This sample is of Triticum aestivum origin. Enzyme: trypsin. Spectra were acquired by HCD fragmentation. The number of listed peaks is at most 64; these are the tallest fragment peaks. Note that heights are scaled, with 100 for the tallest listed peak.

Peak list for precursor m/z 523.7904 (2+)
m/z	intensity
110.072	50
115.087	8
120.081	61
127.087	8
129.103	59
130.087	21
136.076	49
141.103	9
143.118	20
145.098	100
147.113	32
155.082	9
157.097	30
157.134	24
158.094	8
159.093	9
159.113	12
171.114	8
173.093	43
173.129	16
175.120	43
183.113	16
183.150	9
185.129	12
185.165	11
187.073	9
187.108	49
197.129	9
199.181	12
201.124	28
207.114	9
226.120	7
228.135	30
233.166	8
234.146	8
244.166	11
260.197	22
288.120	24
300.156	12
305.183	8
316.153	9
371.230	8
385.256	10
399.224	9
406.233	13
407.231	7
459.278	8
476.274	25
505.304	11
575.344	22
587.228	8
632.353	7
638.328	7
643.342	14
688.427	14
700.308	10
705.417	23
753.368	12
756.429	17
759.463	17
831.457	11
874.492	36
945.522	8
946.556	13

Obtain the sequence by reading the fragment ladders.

Precursor m/z 523.7904, charge 2+, neutral mass 1045.566 Da.

The y series is read from the C-terminus and starts from water plus a proton (19.018):
y1 147.113: +128.095 = K
y2 260.197: +113.084 = L/I
y4 476.274: +216.077 = possibly C + L/I, or D + T, or E + S
y5 575.344: +99.070 = V
y6 688.427: +113.083 = L/I
y7 759.463: +71.036 = A
y8 874.492: +115.029 = D
y9 945.522: +71.030 = A
Last y ion to MH+: 101.05 = T

b series, reading in from the N-terminus, initial value a proton (1.007):
b2 173.093: +172.086 = possibly A + T
b3 288.120: +115.027 = D

Sequence with mass gaps: TADALV<216.077>LK. Read L as L or I.

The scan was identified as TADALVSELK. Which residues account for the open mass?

SE accounts for the 216.077 gap (calc. 216.075).
The whole peptide comes to 1045.566 Da, against 1045.566 measured.

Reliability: confident, 99%
Matched peaks:
- 129.103: y(1)-H2O
- 130.087: y(1)-NH3
- 145.098: a(2)
- 147.113: y(1)
- 155.082: b(2)-H2O
- 173.093: b(2)
- 260.197: y(2)
- 288.120: b(3)
- 300.156: internal-DAL
- 316.153: internal-VSE
- 371.230: y(3)-H2O
- 399.224: internal-DALV
- 476.274: y(4)
- 575.344: y(5)
- 688.427: y(6)
- 759.463: y(7)
- 874.492: y(8)
- 945.522: y(9)